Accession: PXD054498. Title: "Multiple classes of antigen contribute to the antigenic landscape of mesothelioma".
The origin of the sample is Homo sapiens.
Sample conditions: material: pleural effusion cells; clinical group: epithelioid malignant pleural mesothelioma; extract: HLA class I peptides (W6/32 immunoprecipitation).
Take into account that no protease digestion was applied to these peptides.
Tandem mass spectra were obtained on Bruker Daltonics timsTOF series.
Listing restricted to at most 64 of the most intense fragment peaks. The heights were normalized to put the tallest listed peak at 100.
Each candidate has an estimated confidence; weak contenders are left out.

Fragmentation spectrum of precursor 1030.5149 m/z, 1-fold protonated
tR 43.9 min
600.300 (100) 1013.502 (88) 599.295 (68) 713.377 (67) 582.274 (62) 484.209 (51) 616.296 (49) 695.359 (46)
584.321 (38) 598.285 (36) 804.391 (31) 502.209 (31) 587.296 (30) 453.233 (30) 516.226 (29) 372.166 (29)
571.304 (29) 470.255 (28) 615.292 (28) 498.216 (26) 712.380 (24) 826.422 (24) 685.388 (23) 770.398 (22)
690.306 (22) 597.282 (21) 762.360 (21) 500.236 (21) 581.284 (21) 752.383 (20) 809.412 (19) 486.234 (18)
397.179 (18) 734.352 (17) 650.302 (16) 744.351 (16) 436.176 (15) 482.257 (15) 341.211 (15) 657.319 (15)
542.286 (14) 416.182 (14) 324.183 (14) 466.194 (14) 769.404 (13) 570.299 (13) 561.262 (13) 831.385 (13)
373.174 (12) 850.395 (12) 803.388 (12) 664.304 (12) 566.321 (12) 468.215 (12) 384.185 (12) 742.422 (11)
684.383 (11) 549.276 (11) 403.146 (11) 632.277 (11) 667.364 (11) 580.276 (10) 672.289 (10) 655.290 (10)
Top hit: QVIEELGGW, 99%
Chemical formula: C47H71N11O15 | Mass error: -5.3 ppm | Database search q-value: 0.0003 | Order taken from the database: Q1-V2
Fragment ions: 341.211 = b3+, 453.233 = b4-NH3+, 470.255 = b4+, 561.262 = y5+, 571.304 = a5+, 581.284 = b5-H2O+, 582.274 = b5-NH3+, 599.295 = b5+, 672.289 = y6-H2O+, 684.383 = a6+, 690.306 = y6+, 695.359 = b6-NH3+, 712.380 = b6+, 752.383 = b7-NH3+, 769.404 = b7+, 803.388 = y7+, 809.412 = b8-NH3+, 826.422 = b8+, 1013.502 = precursor-NH3+